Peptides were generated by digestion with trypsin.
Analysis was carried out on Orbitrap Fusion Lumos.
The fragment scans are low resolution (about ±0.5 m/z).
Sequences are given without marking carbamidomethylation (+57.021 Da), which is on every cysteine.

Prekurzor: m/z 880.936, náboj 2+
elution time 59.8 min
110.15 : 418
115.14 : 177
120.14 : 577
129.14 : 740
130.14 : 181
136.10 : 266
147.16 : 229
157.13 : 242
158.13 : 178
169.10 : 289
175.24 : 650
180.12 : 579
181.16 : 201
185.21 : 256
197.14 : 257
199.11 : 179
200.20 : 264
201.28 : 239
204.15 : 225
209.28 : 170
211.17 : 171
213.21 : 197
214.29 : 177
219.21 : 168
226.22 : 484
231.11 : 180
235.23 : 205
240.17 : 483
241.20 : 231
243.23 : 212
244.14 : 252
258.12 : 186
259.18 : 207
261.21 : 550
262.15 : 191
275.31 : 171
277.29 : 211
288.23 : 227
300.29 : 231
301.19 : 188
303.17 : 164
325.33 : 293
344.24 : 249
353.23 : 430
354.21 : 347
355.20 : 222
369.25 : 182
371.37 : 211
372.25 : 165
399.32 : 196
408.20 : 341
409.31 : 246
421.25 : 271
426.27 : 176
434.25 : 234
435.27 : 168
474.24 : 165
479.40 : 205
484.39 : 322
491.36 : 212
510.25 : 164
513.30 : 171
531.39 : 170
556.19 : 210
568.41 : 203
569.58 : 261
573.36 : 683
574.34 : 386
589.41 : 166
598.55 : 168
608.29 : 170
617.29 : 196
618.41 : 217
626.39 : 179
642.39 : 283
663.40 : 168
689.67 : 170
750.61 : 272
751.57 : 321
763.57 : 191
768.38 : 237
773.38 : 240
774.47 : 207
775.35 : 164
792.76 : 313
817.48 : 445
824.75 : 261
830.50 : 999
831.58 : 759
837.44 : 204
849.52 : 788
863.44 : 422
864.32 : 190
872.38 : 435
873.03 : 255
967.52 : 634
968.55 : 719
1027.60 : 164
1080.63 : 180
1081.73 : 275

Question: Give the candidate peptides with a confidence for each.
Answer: LM[Oxidation]FASDIHGSLPATER [99%]

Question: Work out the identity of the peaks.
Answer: 110.15 = imm. H; 120.14 = imm. F; 157.13 = y1-H2O; 175.24 = y1; 243.23 = b2-H2O; 261.21 = b2; 408.20 = b3; 479.40 = b4; 484.39 = y9++; 573.36 = y5; 598.55 = y11++; 663.40 = b6-H2O; 773.38 = y7; 830.50 = y8; 967.52 = y9; 1080.63 = y10

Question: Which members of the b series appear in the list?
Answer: b2, b3 and b4.